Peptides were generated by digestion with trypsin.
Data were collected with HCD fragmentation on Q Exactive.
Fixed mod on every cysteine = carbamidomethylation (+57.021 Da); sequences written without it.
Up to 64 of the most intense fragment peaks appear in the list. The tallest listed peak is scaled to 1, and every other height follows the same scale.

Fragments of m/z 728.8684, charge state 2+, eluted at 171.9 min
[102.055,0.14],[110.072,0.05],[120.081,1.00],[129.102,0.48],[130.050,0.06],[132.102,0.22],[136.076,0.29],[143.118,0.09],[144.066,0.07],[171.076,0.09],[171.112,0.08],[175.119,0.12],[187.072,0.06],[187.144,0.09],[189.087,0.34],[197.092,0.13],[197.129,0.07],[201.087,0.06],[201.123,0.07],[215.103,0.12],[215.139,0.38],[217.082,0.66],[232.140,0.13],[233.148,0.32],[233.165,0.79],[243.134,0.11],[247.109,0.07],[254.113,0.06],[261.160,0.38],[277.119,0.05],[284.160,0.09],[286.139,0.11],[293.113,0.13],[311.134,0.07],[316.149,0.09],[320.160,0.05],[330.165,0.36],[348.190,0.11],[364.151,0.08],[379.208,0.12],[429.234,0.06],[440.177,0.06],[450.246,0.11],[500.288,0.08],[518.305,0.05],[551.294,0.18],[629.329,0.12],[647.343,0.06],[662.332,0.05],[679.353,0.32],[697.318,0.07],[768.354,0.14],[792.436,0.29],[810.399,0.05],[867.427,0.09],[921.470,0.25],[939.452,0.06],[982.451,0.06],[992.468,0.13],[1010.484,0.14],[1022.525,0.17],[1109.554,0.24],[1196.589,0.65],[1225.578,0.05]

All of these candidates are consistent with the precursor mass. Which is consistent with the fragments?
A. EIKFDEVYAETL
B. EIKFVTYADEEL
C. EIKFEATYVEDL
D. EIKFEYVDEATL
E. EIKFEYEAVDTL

Best fit: E
Compare the matched b and y ions: 4 for A, 4 for B, 5 for C, 6 for D and 9 for E.

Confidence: 90%
Fragment matches:
132.102  y1
233.148  y2
243.134  b2
518.305  b4
647.343  b5
810.399  b6
939.452  b7
1010.484  b8
1109.554  b9
330.165  y3-H2O
429.234  y4-H2O
1196.589  y10-H2O
500.288  b4-H2O
629.329  b5-H2O
992.468  b8-H2O
102.055  a1
215.139  a2
286.139  internal AVD
316.149  internal VDT
364.151  internal YEA
120.081  Imm-F
136.076  Imm-Y
Likely interfering peptide: FLSSTEIQTAFGR (2+, m/z 728.88): y1 175.119, y2 232.140, b2 261.160, b3 348.190, y3 379.208, y4 450.246, y5 551.294, y6 679.353, y7 792.436, y9 1022.525